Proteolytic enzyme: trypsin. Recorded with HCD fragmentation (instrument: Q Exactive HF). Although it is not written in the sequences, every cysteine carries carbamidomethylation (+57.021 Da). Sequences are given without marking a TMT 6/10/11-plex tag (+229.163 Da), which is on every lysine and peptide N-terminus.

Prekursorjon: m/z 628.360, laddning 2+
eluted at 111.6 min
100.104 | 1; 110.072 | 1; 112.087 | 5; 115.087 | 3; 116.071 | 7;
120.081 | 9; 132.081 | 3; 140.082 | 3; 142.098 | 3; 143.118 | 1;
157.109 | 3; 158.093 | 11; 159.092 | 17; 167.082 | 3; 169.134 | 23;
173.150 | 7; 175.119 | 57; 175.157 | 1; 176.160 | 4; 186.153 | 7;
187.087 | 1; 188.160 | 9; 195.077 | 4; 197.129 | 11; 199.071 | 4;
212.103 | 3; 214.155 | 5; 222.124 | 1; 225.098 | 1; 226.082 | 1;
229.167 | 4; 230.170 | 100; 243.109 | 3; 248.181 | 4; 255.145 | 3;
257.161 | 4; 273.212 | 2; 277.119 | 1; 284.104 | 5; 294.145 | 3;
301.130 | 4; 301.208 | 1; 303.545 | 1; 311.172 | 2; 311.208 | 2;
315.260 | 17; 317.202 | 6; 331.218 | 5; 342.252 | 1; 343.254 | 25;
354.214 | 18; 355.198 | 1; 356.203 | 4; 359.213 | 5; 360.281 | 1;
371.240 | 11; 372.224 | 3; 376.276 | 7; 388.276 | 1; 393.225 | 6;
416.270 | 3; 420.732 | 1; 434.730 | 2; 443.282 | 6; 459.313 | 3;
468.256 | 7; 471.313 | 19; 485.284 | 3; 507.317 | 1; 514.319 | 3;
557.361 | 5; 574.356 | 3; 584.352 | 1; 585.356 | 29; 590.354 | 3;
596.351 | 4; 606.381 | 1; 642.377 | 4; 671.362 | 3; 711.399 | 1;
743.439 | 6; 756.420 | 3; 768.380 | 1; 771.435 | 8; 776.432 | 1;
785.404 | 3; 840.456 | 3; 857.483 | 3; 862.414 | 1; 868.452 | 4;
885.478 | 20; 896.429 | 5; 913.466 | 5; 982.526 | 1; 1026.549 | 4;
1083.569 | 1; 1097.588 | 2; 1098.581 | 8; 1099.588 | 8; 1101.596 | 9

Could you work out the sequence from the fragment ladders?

The neutral mass of the precursor (m/z 628.360, 2+) is 1254.705 Da.

Stepping through the y ions from the C-terminus, beginning from water plus a proton (19.018):
y1 175.119: +156.101 = R
y3 371.240: +196.121 = perhaps P + V (order unknown)
y4 485.284: +114.044 = N
y5 671.362: +186.078 = W
y6 785.404: +114.042 = N
y7 913.466: +128.062 = Q
Last y ion to whole peptide (MH+): 342.25 = L/I with the terminal +229.16

Start at 1.007 (a proton) and follow the b series from the N-terminus:
b1 343.254: +342.247 = L/I with the terminal +229.16
b2 471.313: +128.059 = Q
b3 585.356: +114.043 = N
b4 771.435: +186.079 = W
b5 885.478: +114.043 = N
b6 982.526: +97.048 = P
Gap from the last b ion to MH+ - H2O: 255.18 = perhaps R + V (order unknown)

Between the cleavages of b 982.526 and y 175.119, by the precursor mass: 99.08 = V

The sequence assigned to this spectrum is LQNWNPVR, and its computed mass is 1254.704 Da. The mass differences alone cannot distinguish L from I.

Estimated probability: 99%
Peak annotations: intact tag = 230.170, y_1 = 175.119, b_3 = 585.356, b_1 = 343.254, internal PV-CO = 169.134, b_5 = 885.478, b_2 = 471.313, y_3-NH3 = 354.214, a_1 = 315.260, imm W = 159.092, y_3 = 371.240, internal PV = 197.129, y_1-NH3 = 158.093, b_4 = 771.435, y_4-NH3 = 468.256, a_4 = 743.439, y_7 = 913.466, imm R-NH3 = 112.087, a_3 = 557.361, internal NW = 301.130, y_2-NH3 = 257.161, b_5-NH3 = 868.452, y_5 = 671.362, y_4 = 485.284, y_6 = 785.404, a_5 = 857.483, internal QN = 243.109, y_1-H2O = 157.109, internal NP = 212.103, internal NPV = 311.172, b_6 = 982.526, y_6-NH3 = 768.380